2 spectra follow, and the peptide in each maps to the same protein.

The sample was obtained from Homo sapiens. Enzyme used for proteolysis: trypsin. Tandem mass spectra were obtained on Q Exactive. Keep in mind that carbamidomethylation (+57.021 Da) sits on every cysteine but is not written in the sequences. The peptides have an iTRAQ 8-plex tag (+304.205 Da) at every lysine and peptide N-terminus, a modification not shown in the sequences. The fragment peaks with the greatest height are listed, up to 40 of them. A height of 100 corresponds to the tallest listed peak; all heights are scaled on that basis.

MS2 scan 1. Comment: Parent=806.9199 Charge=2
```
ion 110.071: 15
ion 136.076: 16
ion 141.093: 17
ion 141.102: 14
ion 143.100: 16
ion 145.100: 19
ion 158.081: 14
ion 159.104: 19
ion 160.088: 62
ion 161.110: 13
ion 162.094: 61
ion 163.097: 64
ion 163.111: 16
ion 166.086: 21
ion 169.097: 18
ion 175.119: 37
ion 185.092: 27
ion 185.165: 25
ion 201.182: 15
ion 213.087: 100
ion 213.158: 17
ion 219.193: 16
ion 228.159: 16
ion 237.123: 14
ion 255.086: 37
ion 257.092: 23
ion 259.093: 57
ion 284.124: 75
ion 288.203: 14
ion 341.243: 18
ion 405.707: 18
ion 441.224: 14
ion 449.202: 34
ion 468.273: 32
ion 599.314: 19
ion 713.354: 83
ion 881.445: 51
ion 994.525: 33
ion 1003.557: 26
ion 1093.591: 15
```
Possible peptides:
#1 YMNPAIVAPDAF (prob. 0.99)
Annotation: Y immonium 136.076; y1 166.086; y2 237.123; int APD 284.124; y4 449.202; b1 468.273; b2 599.314; b3 713.354; b5 881.445; b6 994.525; b7 1093.591

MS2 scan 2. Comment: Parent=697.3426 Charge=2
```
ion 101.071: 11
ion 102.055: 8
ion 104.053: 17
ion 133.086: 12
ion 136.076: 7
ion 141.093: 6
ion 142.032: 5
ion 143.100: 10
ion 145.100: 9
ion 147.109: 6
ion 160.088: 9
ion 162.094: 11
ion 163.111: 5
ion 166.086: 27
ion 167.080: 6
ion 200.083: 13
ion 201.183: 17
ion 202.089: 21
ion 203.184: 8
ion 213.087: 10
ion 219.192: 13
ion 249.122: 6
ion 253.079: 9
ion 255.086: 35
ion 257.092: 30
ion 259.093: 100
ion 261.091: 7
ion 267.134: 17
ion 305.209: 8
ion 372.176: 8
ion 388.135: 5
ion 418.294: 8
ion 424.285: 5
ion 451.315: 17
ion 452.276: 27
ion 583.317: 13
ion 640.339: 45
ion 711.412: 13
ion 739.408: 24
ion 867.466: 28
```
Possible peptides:
#1 FMGVQMETF (prob. 0.99)
Annotation: Q immonium 101.071; E immonium 102.055; M immonium 104.053; y1 166.086; y2-18 249.122; y2 267.134; tag ion 305.209; a1 424.285; b1 452.276; b2 583.317; b3 640.339; a4 711.412; b4 739.408; b5 867.466

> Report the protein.
Ras GTPase-activating-like protein IQGAP1 (IQGAP1, P46940).